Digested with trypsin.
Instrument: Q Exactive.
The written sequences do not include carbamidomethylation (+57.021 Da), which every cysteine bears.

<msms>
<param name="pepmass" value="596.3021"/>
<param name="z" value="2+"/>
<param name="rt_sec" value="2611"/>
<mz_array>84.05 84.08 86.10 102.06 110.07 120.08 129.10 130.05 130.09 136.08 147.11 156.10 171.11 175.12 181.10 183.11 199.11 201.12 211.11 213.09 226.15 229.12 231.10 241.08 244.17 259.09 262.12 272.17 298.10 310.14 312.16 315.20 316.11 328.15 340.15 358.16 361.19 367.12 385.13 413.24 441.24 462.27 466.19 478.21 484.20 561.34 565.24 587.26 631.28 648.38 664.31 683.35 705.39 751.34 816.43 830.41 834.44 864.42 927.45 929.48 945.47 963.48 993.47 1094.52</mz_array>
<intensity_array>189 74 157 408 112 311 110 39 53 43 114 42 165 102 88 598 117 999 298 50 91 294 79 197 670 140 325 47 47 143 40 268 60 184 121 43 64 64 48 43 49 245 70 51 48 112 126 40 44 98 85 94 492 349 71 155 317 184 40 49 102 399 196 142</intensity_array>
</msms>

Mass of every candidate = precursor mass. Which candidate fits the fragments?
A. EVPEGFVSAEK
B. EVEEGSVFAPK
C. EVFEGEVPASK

B, EVEEGSVFAPK.

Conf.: highly likely
Ions assigned: Imm-E-H2O 84.05, Imm-K-NH3 84.08, a_1 102.06, Imm-F 120.08, y_1-H2O 129.10, y_1-NH3 130.09, y_1 147.11, a_2 201.12, b_2-H2O 211.11, y_2-H2O 226.15, b_2 229.12, internal-EE-CO 231.10, internal-EE-H2O 241.08, y_2 244.17, internal-EE 259.09, internal-EEG-H2O 298.10, y_3 315.20, internal-EEG 316.11, b_3-H2O 340.15, b_3 358.16, y_4 462.27, y_5 561.34, y_6 648.38, y_7 705.39, y_8-H2O 816.43, y_8 834.44, y_9-H2O 945.47, y_9 963.48